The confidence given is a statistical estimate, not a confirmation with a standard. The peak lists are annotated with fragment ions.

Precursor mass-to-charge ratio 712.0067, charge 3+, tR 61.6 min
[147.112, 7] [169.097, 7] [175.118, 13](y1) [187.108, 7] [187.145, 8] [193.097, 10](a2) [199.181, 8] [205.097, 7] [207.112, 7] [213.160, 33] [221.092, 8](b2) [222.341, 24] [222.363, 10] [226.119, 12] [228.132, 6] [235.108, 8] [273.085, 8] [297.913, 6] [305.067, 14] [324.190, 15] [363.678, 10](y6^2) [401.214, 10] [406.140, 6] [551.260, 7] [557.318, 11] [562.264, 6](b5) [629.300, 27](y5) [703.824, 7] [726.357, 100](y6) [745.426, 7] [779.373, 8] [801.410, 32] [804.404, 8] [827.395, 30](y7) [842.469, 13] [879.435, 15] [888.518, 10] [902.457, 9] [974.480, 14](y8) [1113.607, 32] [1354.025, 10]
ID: GYLNNPAANASSFTPSGYFR (90%)
Modified residues: none
Formula: C96H136N26O30
Mass error: +3.1 ppm
Intensity explained: 37%
Bonds covered: 7 of 19
From protein: Peroxisomal-coenzyme A synthetase (SMACR_05543, A0A8S9A068)
Residues: 357-376
Observed mass: 2132.998 Da
Residues the ladder does not order: G1-Y2, L3-N5, P6-S12, S16-F19

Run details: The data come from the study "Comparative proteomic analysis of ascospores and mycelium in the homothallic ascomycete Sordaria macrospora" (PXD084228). Sample origin: Sordaria macrospora. Recorded for this sample: genotype: wild type; medium: SWG medium. Digestion of the proteins employed trypsin. Instrument and fragmentation method: Q Exactive HF, HCD.